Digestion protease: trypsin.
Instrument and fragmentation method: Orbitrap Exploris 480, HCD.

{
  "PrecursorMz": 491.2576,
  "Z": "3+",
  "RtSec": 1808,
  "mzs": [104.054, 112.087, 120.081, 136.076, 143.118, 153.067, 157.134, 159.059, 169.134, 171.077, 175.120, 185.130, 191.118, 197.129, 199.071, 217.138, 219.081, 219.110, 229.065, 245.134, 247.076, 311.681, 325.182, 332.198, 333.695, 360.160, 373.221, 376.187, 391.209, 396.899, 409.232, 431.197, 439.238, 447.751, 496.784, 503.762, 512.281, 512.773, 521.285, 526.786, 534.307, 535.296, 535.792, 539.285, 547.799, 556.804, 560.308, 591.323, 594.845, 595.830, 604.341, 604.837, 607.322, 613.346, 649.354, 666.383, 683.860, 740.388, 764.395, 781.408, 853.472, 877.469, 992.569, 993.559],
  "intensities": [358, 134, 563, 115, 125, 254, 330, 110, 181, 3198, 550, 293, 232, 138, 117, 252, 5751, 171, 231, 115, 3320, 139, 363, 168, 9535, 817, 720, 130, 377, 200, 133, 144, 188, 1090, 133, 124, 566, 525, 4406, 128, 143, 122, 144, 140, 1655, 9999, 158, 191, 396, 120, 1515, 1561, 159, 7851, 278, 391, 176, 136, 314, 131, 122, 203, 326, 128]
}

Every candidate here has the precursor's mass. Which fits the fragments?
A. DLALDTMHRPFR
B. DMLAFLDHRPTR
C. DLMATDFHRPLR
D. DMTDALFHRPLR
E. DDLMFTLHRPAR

Option B: DMLAFLDHRPTR.

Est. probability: 99%
Marked peaks: 104.054 -> M immonium; 112.087 -> R-NH3 immonium; 120.081 -> F immonium; 157.134 -> internal LA-CO; 175.120 -> y1; 185.130 -> internal LA; 217.138 -> internal ML-CO; 219.081 -> a2; 229.065 -> b2-H2O; 245.134 -> internal ML; 247.076 -> b2; 325.182 -> y5-NH3++; 332.198 -> internal LAF; 333.695 -> y5++; 360.160 -> b3; 373.221 -> y3; 376.187 -> internal FLD; 391.209 -> y6++; 409.232 -> y10+++; 431.197 -> b4; 439.238 -> y7-NH3++; 447.751 -> y7++; 512.281 -> y8-H2O++; 512.773 -> y8-NH3++; 521.285 -> y8++; 547.799 -> y9-H2O++; 556.804 -> y9++; 604.341 -> y10-H2O++; 604.837 -> y10-NH3++; 613.346 -> y10++; 649.354 -> y5-NH3; 666.383 -> y5; 781.408 -> y6; 877.469 -> y7-NH3